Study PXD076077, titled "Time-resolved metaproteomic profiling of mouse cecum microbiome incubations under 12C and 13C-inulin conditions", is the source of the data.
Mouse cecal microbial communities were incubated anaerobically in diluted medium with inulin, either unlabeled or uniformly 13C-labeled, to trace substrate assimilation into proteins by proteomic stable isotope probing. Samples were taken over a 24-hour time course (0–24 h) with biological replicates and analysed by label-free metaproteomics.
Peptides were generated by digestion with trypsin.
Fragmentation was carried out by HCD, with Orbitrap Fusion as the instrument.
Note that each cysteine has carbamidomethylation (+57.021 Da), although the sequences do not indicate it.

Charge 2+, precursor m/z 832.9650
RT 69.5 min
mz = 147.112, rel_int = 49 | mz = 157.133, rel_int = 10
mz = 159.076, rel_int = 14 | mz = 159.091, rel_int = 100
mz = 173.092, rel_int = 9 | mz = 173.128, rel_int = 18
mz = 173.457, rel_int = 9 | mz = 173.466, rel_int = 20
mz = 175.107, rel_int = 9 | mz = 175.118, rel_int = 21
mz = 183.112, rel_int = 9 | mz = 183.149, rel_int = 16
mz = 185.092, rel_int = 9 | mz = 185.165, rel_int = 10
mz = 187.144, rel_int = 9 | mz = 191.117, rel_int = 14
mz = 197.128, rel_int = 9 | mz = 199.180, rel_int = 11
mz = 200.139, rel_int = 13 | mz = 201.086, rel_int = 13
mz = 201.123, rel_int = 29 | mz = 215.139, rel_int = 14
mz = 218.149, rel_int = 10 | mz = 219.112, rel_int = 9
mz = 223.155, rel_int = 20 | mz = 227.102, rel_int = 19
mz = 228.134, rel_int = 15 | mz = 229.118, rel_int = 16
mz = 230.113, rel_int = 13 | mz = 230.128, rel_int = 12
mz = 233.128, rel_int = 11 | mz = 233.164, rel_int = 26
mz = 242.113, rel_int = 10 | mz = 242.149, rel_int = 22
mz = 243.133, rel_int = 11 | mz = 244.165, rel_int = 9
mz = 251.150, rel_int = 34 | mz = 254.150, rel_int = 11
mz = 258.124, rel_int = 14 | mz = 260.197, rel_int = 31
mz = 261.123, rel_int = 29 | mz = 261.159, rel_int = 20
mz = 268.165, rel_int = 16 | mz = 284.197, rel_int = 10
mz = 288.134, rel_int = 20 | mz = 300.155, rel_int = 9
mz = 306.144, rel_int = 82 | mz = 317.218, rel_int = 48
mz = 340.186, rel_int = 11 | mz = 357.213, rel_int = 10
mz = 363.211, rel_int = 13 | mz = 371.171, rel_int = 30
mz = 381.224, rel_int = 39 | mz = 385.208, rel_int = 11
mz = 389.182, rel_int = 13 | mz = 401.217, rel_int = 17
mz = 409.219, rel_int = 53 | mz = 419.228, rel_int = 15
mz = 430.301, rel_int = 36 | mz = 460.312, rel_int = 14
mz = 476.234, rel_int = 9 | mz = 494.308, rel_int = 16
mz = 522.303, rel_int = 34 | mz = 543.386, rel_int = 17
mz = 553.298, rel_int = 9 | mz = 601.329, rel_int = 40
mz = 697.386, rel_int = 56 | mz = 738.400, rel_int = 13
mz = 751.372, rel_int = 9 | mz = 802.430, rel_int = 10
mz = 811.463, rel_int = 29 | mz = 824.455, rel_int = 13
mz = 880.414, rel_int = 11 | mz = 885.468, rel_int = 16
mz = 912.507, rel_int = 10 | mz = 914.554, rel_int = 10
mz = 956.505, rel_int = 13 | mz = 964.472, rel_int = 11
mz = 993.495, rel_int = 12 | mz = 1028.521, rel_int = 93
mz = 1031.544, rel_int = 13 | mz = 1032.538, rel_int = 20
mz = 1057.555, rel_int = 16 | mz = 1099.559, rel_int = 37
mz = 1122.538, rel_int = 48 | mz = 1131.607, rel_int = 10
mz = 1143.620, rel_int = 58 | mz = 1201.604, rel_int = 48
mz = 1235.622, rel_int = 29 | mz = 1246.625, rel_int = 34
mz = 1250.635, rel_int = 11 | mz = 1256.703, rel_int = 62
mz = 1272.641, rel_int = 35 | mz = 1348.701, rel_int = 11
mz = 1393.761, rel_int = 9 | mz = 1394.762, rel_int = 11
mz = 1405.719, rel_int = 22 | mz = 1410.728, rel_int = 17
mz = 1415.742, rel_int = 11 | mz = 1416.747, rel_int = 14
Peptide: GTLHLNDELEILGIK
Probability correct: 99%
Could also be: none
PTMs: none | Chemical formula: C74H125N19O24 | Error: +0.6 ppm | Share of listed intensity explained: 34% | Bonds covered: 12 of 14 | Observed mass: 1663.915 Da | Order taken from the database: G1-T2, N6-D7
Interpreted peaks:
ion	m/z
y1+	147.112
b2+	159.076
a3+	244.165
b3-H2O+	254.150
y2+	260.197
ILG internal	284.197
y3+	317.218
a4+	381.224
b4+	409.219
y4+	430.301
a5+	494.308
b5+	522.303
y5+	543.386
y12++	697.386
b7+	751.372
precursor-NH3++	824.455
b8+	880.414
y8+	914.554
b9+	993.495
b10+	1122.538
y10+	1143.620
b11+	1235.622
y11+	1256.703
b12+	1348.701
y12+	1393.761
y12+ iso1	1394.762
b13+	1405.719
Another precursor seems to contribute: SAFIFAPELNVEEAK [z=2] - y2+ 218.149, b3+ 306.144, b4+ 419.228, y4+ 476.234, y7+ 802.430, y9+ 1028.521, y10+ 1099.559, y11+ 1246.625